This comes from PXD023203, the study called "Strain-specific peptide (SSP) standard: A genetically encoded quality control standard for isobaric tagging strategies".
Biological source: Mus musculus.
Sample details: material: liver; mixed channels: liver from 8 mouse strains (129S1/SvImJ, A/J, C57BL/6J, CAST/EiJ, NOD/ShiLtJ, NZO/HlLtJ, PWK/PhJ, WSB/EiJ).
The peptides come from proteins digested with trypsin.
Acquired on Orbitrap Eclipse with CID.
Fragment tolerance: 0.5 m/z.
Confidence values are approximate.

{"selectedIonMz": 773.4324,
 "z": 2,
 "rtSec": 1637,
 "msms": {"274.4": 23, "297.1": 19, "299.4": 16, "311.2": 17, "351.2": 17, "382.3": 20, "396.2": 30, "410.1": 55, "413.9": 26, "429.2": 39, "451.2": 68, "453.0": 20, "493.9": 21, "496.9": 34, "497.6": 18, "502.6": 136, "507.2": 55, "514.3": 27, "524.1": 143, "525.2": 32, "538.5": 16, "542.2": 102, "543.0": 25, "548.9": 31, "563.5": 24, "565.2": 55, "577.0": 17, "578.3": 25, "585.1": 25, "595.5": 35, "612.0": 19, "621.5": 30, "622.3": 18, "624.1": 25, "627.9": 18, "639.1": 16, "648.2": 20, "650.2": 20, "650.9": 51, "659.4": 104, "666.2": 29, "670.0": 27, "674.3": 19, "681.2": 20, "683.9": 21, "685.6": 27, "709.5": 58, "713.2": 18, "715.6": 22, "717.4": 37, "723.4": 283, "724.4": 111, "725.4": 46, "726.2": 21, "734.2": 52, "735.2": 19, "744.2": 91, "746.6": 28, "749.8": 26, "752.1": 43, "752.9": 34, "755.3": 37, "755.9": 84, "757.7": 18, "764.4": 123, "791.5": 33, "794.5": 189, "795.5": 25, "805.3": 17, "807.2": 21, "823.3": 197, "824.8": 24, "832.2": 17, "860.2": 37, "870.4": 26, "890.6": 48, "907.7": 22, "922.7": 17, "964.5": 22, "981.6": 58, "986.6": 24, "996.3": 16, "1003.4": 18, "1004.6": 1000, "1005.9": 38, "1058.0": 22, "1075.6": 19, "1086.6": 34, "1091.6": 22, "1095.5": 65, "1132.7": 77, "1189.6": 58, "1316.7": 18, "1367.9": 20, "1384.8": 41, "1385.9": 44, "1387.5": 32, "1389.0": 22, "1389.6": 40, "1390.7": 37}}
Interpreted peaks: b4-H2O 396.2, y1 451.2, y7 2+ 502.6, b6-H2O 524.1, b6 542.2, b6 iso1 543.0, y2 565.2, y11 2+ 659.4, y4 723.4, y4 iso1 724.4, precursor-H2O 2+ 764.4, y5 794.5, y5 iso1 795.5, b9 823.3, y6-NH3 890.6, b11-NH3 964.5, b11 981.6, y7-H2O 986.6, y7 1004.6, b12 1095.5, y9 1132.7, y10 1189.6
Leading candidate: LDQGGAPLAGTNK(+304.21) (prob. 0.99)
Elemental formula: C60[13C]7H113N17[15N]2O22; Error: +1.3 ppm; Intensity explained: 57%; Backbone bonds with an ion: 8 of 12; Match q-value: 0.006; Protein match: Fructose-bisphosphate aldolase B (Aldob, Q91Y97); Location: 109-121; Order not fixed by the main ion series: L1-D2, G5-A6, P7-L8, G10-T11